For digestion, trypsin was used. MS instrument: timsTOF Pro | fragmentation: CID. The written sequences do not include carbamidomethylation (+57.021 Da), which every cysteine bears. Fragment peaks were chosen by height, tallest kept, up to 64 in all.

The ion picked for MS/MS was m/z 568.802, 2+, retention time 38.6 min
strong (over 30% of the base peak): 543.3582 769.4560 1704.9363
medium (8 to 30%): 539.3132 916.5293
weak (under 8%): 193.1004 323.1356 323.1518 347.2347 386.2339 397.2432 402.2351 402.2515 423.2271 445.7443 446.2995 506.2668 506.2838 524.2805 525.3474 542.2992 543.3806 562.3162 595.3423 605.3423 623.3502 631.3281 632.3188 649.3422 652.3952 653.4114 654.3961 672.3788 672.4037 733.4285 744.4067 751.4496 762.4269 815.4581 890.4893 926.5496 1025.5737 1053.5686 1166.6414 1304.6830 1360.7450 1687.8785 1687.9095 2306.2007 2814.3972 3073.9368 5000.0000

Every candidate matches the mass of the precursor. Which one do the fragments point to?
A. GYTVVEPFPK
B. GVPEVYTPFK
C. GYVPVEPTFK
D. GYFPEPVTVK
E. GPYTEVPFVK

GYFPEPVTVK, option D.

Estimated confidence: 99%
Identified fragments: 193.10 is a2, 347.23 is y3, 423.23 is int PEPV, 446.30 is y4, 524.28 is int PEPVT, 525.35 is y5-H2O, 543.36 is y5, 623.35 is int PEPVTV, 654.40 is y6-H2O, 672.40 is y6, 751.45 is y7-H2O, 769.46 is y7, 916.53 is y8